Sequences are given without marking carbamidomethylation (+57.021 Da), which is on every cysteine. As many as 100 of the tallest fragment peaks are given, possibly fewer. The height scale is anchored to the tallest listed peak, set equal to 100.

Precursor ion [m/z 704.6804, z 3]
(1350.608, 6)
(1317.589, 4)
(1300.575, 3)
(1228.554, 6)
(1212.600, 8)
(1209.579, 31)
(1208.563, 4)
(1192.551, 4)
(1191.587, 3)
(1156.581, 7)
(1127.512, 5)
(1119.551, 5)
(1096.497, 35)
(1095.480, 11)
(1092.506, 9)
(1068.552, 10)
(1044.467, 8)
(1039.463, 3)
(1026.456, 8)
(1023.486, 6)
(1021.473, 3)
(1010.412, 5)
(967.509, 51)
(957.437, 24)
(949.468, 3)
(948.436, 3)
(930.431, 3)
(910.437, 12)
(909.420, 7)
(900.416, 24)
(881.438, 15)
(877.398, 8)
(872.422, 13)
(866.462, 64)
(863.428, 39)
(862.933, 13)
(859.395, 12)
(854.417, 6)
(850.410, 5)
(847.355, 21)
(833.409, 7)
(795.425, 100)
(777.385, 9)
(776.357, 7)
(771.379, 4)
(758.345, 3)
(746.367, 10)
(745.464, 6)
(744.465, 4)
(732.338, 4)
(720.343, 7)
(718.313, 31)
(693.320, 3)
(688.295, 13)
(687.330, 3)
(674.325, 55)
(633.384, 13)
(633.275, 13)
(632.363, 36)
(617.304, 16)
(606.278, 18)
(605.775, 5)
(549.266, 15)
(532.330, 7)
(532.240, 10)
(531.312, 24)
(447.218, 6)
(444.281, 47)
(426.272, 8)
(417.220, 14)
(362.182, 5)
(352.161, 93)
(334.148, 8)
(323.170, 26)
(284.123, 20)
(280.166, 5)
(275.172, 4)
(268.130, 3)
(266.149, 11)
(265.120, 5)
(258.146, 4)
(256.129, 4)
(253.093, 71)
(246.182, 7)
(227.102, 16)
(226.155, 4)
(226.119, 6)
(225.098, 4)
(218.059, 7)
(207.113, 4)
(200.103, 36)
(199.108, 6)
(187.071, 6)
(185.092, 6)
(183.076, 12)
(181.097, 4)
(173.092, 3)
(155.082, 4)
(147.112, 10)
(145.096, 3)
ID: DHVPPAGPEGSTTAYTSPTVK (0.99)
Mods: none
Elemental formula: C92H142N24O33
Monoisotopic mass: 2111.0171 Da
Species: Sordaria macrospora
Observed mass: 2111.019 Da
Peak labels: {"internal TA-28": 145.096, "y1": 147.112, "internal GP": 155.082, "internal TA": 173.092, "internal PT-18": 181.097, "internal SP": 185.092, "internal EG": 187.071, "internal PT": 199.108, "a2": 225.098, "internal PAG": 226.119, "internal PE": 227.102, "y2": 246.182, "b2": 253.093, "internal YT": 265.120, "internal PPA": 266.149, "internal GPE": 284.123, "internal PPAG": 323.170, "b3-18": 334.148, "b3": 352.161, "y4-18": 426.272, "y4": 444.281, "y5": 531.312, "internal PPAGPE": 549.266, "b6": 617.304, "y6": 632.363, "b7": 674.325, "b8": 771.379, "y7": 795.425, "y8": 866.462, "y18-17^2+": 872.422, "b9": 900.416, "b10": 957.437, "y9": 967.509, "b11-18": 1026.456, "b11": 1044.467, "y10": 1068.552, "b12-18": 1127.512, "y12": 1212.600, "b13-18": 1228.554}

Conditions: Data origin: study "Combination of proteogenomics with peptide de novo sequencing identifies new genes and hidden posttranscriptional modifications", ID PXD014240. The sample material stems from Sordaria macrospora. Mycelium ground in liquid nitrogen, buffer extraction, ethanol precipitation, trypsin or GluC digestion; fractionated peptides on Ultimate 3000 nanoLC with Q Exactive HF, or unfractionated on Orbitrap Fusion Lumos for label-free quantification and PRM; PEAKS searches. Recorded for this sample: strain: R19027 (wild type); genotype: wild type; genome: PRJNA391581; material: mycelium; time: 7 days; medium: BMM liquid medium; method: trypsin digestion, pH 8. Proteins were digested with trypsin.